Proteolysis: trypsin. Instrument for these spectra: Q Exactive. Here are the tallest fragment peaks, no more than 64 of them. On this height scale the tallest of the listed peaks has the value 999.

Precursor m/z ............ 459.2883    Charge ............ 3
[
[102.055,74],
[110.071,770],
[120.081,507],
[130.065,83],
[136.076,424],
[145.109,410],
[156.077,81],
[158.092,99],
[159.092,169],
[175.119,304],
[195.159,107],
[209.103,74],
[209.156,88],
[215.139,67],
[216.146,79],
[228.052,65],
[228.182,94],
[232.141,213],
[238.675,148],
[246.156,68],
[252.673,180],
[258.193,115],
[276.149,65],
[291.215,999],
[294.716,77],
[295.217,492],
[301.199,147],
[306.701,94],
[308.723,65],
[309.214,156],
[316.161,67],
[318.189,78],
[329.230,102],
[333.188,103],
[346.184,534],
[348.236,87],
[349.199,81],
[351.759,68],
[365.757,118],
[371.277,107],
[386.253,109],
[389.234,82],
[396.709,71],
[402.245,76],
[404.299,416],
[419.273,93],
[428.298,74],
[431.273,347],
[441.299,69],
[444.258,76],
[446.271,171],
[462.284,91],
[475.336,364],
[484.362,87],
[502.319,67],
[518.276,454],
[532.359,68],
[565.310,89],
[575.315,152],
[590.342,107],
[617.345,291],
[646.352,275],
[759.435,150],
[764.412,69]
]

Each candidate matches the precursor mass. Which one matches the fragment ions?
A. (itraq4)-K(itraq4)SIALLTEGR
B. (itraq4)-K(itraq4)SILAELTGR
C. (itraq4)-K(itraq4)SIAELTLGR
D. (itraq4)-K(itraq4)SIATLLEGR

Result: B, (itraq4)-K(itraq4)SILAELTGR. Count the b and y ions that match: 7 for A, 11 for B, 7 for C and 6 for D.

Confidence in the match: confident, 99%
Fragment ions: 175.119 y1; 232.141 y2; 333.188 y3; 446.271 y4; 575.315 y5; 646.352 y6; 759.435 y7; 209.156 b1^2; 252.673 b2^2; 309.214 b3^2; 365.757 b4^2; 158.092 y1-NH3; 316.161 y3-NH3; 102.055 immonium E; 145.109 whole tag